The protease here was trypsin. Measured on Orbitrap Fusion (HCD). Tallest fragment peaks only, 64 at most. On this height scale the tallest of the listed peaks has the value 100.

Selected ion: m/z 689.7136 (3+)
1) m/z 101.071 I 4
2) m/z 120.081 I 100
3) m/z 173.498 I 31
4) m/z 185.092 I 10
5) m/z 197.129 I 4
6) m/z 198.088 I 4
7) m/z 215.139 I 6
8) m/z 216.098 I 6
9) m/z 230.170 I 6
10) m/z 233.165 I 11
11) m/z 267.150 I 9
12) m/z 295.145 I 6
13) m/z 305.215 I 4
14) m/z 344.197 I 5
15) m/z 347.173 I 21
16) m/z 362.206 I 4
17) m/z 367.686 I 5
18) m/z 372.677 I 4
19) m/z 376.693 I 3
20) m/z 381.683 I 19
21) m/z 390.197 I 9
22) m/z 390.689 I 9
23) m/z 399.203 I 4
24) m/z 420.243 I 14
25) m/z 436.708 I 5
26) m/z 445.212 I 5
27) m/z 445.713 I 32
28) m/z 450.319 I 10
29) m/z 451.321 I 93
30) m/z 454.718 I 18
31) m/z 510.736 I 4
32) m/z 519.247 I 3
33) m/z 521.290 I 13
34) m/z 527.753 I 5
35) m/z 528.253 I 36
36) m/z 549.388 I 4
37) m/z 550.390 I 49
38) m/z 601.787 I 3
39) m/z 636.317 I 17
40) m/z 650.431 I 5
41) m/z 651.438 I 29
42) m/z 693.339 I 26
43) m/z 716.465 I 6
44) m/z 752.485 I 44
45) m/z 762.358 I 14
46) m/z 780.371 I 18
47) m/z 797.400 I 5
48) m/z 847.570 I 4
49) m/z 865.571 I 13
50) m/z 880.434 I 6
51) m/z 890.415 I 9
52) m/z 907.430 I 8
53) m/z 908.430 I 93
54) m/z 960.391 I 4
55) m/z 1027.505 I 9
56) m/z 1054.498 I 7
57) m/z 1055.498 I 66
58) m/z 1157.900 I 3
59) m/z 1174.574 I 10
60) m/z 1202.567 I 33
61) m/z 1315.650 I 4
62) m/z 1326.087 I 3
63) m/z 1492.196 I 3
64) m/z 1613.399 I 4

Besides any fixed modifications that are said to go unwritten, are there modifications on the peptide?
Yes. Present: a TMTpro tag on the N-terminus, deamidation on N3 and a TMTpro tag on K13.

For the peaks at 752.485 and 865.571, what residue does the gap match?
The difference is 113.086, which corresponds to leucine or isoleucine (L/I), residue mass 113.084.

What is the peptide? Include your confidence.
[+304.2071]-DTN[+0.9840]GSQFFITTVK[+304.2071] (0.99)

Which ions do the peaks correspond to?
120.081 -> Imm-F; 451.321 -> y1; 908.430 -> b6; 1055.498 -> b7; 550.390 -> y2; 752.485 -> y4; 1202.567 -> b8; 651.438 -> y3; 693.339 -> b4; 780.371 -> b5; 636.317 -> b3; 762.358 -> b5-H2O; 420.243 -> b1; 865.571 -> y5; 521.290 -> b2; 1174.574 -> a8; 890.415 -> b6-H2O; 267.150 -> int. FF-CO; 1027.505 -> a7; 215.139 -> int. IT; 295.145 -> int. FF; 216.098 -> int. SQ; 880.434 -> a6; 344.197 -> int. FIT-H2O; 198.088 -> int. SQ-H2O; 101.071 -> Imm-Q; 305.215 -> cleaved tag; 197.129 -> int. IT-H2O; 1315.650 -> b9; 362.206 -> int. FIT

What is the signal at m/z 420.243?
For m/z 420.243, the assignment is b1: the first residue (D), charge 1+.